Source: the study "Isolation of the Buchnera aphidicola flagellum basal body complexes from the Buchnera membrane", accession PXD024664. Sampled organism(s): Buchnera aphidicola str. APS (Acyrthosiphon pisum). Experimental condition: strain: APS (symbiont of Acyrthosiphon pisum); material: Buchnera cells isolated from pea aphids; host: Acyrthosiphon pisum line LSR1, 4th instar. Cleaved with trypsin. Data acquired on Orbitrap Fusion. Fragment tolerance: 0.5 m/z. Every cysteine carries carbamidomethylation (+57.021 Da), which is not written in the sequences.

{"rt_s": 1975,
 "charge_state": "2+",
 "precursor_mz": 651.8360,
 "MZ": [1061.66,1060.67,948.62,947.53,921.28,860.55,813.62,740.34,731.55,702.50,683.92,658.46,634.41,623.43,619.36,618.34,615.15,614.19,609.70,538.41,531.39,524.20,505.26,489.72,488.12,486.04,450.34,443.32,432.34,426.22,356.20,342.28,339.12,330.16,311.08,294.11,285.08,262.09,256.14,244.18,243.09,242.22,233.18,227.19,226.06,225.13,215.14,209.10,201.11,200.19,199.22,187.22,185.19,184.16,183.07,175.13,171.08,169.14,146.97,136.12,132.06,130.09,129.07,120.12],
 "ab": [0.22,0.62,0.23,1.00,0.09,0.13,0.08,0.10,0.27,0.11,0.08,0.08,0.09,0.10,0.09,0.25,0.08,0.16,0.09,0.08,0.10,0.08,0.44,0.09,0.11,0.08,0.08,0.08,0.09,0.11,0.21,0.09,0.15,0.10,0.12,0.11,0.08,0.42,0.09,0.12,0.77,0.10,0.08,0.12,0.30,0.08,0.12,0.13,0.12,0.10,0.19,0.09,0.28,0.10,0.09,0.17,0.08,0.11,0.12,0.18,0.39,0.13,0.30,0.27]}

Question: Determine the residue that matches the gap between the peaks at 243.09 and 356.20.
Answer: That is a gap of 113.11, so it matches leucine or isoleucine (L/I) (residue mass 113.08).

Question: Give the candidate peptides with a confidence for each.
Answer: NQISELIGADSR
Match probability: 99%
Next best: none close

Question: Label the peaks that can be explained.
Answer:
* 175.13 = y1
* 215.14 = a2
* 225.13 = b2-H2O
* 226.06 = b2-NH3
* 243.09 = b2
* 262.09 = y2
* 339.12 = b3-NH3
* 356.20 = b3
* 426.22 = b4-NH3
* 443.32 = b4
* 505.26 = y5
* 618.34 = y6
* 619.36 = y6 isotope
* 731.55 = y7
* 860.55 = y8
* 947.53 = y9
* 948.62 = y9 isotope
* 1060.67 = y10
* 1061.66 = y10 isotope

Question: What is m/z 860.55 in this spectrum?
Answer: m/z 860.55: y8, the last 8 residues (ELIGADSR), charge 1+.